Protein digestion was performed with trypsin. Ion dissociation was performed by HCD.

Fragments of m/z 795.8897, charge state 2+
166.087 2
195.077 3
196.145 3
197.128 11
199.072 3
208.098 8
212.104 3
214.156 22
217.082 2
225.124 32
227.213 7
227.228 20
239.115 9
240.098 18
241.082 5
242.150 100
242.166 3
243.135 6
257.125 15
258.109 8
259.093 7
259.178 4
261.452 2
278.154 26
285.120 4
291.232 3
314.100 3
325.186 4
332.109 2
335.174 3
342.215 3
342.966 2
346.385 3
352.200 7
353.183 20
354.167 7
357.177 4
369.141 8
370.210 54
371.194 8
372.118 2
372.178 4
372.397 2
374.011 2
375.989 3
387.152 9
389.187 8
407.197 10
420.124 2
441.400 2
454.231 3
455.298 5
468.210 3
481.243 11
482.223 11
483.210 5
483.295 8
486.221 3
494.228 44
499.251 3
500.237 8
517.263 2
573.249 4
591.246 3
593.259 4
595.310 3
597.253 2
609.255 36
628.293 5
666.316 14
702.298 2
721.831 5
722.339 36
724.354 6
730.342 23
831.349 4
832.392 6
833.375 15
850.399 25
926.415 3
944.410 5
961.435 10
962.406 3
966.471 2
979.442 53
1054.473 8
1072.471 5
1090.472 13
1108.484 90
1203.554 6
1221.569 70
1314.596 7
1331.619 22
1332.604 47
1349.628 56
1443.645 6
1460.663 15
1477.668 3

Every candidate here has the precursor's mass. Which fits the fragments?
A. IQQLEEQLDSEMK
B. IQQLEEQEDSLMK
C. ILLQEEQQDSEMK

The answer is A. The matched b and y ions number 13 for A, 11 for B and 5 for C.

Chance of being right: 0.99
Assigned peaks:
278.154  y2
407.197  y3
494.228  y4
609.255  y5
722.339  y6
850.399  y7
979.442  y8
1108.484  y9
1221.569  y10
1349.628  y11
242.150  b2
370.210  b3
483.295  b4
389.187  y3-H2O
591.246  y5-H2O
832.392  y7-H2O
833.375  y7-NH3
961.435  y8-H2O
1090.472  y9-H2O
1203.554  y10-H2O
1331.619  y11-H2O
1332.604  y11-NH3
666.316  y11-H2O 2+
1460.663  y12-NH3
730.342  y12-H2O 2+
225.124  b2-NH3
352.200  b3-H2O
353.183  b3-NH3
595.310  b5-NH3
724.354  b6-NH3
214.156  a2
342.215  a3
455.298  a4
199.072  int. SE-H2O
217.082  int. SE
240.098  int. EQ-H2O
241.082  int. EE-H2O
243.135  int. LE
257.125  int. QQ
258.109  int. EQ
259.093  int. EE
314.100  int. DSE-H2O
332.109  int. DSE
354.167  int. LEE-H2O
357.177  int. QLD
369.141  int. EEQ-H2O
371.194  int. QLE
372.178  int. LEE
387.152  int. EEQ
486.221  int. EQLD
499.251  int. QQLE
500.237  int. QLEE